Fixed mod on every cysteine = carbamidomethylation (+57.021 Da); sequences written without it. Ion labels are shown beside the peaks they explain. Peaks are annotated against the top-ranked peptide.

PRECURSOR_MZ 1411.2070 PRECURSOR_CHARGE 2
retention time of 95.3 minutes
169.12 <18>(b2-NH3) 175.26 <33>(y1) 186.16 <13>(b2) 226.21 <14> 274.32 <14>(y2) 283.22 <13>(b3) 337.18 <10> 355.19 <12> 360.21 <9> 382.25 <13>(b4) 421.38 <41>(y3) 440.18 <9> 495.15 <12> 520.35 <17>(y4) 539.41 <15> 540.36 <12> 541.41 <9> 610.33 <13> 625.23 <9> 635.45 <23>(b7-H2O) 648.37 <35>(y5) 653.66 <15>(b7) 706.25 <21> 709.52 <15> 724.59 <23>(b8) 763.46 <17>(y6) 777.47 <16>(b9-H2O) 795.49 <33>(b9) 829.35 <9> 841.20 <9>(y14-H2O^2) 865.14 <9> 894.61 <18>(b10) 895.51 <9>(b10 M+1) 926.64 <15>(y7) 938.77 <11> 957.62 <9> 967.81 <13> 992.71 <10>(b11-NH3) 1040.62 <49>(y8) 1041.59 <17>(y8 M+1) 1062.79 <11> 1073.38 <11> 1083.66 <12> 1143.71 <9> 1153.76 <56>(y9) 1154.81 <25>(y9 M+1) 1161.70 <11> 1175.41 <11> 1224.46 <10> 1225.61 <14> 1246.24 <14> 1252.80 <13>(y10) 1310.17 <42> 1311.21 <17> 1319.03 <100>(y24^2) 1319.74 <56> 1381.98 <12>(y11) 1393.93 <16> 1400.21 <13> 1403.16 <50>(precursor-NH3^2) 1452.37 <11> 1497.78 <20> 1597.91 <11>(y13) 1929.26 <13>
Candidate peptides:
  GQPVGTLAAVDNTTDEVLNYDQVFVR (prob. 99%)
PTMs: none
Elemental formula: C123H193N33O43
Calculated mass: 2820.3930 Da
Intensity explained: 59%
Cleavages seen: 19 of 25
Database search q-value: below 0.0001
Protein: Alkaline/neutral invertase CINV1 (CINV1, Q9LQF2)
Residues: 101-126
Organism: Arabidopsis thaliana
Residues the ladder does not order: G1-Q2, G5-L7, D11-T13, T14-D15

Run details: The sample was taken from Arabidopsis thaliana. Conditions of this sample: material: seedlings; time: 10 days old. Protein cleavage by trypsin. The spectra were recorded on Orbitrap Fusion. Fragment masses are of low resolution, good to about 0.5 m/z.